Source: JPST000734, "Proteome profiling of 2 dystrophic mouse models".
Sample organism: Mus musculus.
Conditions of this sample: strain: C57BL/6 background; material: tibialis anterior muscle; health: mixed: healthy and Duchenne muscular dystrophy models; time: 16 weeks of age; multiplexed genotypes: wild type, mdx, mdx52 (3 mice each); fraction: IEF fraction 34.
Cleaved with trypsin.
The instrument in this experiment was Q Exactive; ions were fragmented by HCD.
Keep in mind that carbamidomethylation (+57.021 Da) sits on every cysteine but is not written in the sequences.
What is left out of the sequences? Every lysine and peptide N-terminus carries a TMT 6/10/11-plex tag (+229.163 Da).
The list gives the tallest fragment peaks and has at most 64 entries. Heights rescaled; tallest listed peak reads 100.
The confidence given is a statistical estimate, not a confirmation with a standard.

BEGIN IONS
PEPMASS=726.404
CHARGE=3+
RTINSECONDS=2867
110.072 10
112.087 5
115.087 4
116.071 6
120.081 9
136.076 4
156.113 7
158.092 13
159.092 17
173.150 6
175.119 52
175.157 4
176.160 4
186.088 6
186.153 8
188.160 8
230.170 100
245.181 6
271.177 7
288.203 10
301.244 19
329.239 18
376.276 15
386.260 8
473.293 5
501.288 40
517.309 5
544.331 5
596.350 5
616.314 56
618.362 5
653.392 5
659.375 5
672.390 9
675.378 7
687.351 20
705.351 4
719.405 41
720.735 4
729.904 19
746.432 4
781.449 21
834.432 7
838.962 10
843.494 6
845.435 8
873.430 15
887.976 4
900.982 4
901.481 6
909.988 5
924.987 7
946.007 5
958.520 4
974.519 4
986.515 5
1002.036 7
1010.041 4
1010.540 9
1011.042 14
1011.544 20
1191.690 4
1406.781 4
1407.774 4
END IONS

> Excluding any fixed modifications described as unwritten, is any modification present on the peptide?
No, nothing to report.

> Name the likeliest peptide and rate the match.
VGDDAWIKDTTGTALR (0.99)

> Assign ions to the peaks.
intact tag 230.170
b4 616.314
y1 175.119
y7 719.405
b3 501.288
y12(2+) 781.449
b5 687.351
b9(2+) 729.904
a1 301.244
b1 329.239
immonium W 159.092
b6 873.430
y1-17 158.092
y13(2+) 838.962
y2 288.203
b8(2+) 672.390
a6 845.435
b2 386.260
y8 834.432
y15(2+) 924.987
y2-17 271.177
b13-17(2+) 901.481
b7 986.515
immonium R-17 112.087
y6 618.362
y9(2+) 596.350
b13(2+) 909.988
a3 473.293
y5 517.309
b13-18(2+) 900.982
y9 1191.690
a7 958.520
p-17(3+) 720.735

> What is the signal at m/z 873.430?
It is b6 at m/z 873.430: the first 6 residues (VGDDAW), charge 1+.

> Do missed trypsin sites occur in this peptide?
Number missed: 1, directly after K8.

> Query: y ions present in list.
y1, y2, y5, y6, y7, y8, y9, y12, y13 and y15.

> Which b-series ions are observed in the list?
b1, b2, b3, b4, b5, b6, b7, b8, b9 and b13.